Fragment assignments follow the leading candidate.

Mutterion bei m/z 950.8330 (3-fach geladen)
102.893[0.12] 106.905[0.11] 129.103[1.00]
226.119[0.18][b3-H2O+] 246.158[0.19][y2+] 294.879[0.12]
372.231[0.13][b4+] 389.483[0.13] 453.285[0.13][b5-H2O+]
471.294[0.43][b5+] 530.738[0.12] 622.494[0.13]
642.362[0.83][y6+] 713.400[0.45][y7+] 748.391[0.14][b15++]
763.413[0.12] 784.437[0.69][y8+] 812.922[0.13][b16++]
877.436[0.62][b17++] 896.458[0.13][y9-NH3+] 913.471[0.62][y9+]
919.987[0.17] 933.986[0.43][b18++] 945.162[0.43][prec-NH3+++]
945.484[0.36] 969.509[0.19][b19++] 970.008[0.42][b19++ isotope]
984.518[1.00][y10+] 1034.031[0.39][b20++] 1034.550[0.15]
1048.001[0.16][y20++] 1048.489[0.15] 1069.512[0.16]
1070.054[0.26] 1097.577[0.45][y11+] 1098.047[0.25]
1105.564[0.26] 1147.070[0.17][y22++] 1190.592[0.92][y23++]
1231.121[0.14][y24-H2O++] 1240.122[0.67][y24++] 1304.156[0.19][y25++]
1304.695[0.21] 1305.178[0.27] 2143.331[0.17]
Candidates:
* GSVKVSVVRQGGPEDEEIAEAAPVAEAR	0.99
PTMs: none
Chemical formula: C120H200N36O44
Precursor mass error: +8.9 ppm
Measured neutral mass: 2849.477 Da

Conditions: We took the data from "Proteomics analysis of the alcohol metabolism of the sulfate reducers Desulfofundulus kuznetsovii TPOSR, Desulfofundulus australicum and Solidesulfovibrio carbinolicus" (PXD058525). Experimental condition: material: cells; genotype: wild type; treatment: electron donor: ethanol; dose: 20 mM; medium: sulfate basal medium with cobalt and vitamin B12; time: mid-exponential phase. Protease: trypsin. How were the spectra acquired? On Orbitrap Exploris 480, using HCD.